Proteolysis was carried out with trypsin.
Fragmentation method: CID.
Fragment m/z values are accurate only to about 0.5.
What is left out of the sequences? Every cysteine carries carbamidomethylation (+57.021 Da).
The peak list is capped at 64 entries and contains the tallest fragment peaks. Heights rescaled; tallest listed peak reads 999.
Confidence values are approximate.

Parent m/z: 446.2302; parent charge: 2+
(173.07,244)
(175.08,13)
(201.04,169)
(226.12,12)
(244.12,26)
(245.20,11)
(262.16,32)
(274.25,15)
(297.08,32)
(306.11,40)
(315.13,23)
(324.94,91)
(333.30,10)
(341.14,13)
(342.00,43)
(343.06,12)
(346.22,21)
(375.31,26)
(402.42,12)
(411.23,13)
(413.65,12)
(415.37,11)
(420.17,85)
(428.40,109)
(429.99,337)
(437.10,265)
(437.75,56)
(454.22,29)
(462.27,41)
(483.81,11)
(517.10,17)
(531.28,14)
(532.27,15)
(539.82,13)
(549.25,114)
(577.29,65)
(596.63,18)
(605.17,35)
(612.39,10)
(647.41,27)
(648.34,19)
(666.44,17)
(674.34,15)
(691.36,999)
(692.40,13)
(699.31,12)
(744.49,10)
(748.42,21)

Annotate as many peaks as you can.
y2+ +SR: 262.16
y3+ +I: 375.31
y4+ +S: 462.27
y5+ +D: 577.29
y6+ +N: 691.36
y6++: 346.22
b2+ +TV: 201.04
b3+ +N: 315.13
y2-H2O+: 244.12
b3-H2O+: 297.08
a2+: 173.07
parent-H2O++: 437.10
y6+ isotope: 692.40

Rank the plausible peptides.
TVNDSISR
Est. probability: 99%
Alternative assignments: none

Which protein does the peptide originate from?
Pyruvate kinase (pyk, P80885), residues 402 to 409.